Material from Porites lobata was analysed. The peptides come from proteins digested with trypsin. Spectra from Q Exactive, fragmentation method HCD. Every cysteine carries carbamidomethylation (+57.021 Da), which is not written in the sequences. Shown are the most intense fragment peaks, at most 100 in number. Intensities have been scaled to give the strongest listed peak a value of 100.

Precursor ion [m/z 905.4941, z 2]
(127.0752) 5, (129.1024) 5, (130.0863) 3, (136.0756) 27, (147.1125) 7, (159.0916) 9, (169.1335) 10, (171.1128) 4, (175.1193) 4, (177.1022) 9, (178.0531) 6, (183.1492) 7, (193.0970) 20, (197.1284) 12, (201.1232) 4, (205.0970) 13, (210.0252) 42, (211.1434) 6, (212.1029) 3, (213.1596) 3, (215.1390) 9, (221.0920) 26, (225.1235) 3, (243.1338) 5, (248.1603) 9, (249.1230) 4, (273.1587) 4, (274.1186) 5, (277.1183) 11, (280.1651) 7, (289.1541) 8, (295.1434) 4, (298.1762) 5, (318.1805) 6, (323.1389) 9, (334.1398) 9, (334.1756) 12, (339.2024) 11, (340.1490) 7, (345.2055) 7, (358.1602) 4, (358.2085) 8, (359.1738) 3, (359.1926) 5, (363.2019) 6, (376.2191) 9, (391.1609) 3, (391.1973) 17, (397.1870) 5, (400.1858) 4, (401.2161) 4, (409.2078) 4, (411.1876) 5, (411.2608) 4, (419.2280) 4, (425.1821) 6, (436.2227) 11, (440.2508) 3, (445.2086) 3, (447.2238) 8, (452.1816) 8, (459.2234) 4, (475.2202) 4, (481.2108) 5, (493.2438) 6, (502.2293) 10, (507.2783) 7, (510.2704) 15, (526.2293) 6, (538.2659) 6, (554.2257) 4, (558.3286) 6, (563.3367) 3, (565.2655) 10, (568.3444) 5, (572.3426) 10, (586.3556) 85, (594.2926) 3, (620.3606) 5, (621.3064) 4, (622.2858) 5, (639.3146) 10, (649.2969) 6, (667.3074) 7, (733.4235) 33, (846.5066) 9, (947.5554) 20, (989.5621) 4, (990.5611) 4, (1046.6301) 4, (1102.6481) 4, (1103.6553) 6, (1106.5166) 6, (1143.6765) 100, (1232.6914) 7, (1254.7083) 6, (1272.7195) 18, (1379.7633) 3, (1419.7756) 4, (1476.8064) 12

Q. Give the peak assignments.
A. {"147.1125": "y1 +K", "248.1603": "y2 +T", "376.2191": "y3 +Q", "586.3556": "y5 +PI", "733.4235": "y6 +F", "846.5066": "y7 +L", "947.5554": "y8 +T", "1046.6301": "y9 +V", "1143.6765": "y10 +P", "572.3426": "y10^2", "1272.7195": "y11 +E", "1419.7756": "y12 +F", "1476.8064": "y13 +G", "221.0920": "b2 +GY", "334.1756": "b3 +L", "391.1973": "b4 +G", "538.2659": "b5 +F", "667.3074": "b6 +E", "129.1024": "y1-H2O", "130.0863": "y1-NH3", "358.2085": "y3-H2O", "359.1926": "y3-NH3", "568.3444": "y5-H2O", "563.3367": "y10-H2O^2", "1254.7083": "y11-H2O", "649.2969": "b6-H2O", "193.0970": "a2", "363.2019": "a4", "510.2704": "a5", "639.3146": "a6", "169.1335": "int(PV-CO)", "171.1128": "int(LG)", "177.1022": "int(GF-CO)", "183.1492": "int(PI-CO)", "197.1284": "int(PV)", "201.1232": "int(VT)", "205.0970": "int(GF)", "211.1434": "int(PI)", "215.1390": "int(TL)", "249.1230": "int(FE-CO)", "277.1183": "int(FE)", "280.1651": "int(PVT-H2O)", "298.1762": "int(PVT)", "318.1805": "int(LGF)", "334.1398": "int(GFE)", "339.2024": "int(PIQ)", "411.2608": "int(PVTL)", "440.2508": "int(PIQT)", "447.2238": "int(LGFE)", "558.3286": "int(PVTLF)", "136.0756": "Imm-Y"}

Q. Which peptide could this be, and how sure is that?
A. GYLGFEPVTLFPIQTK
Conf.: firm, 99%
Another precursor seems to contribute: EIDAFELQQILSTATK/2 at m/z 903.98, with b2 243.1338, b3 358.1602, y5 507.2783, y6 620.3606, y9 989.5621, y10 1102.6481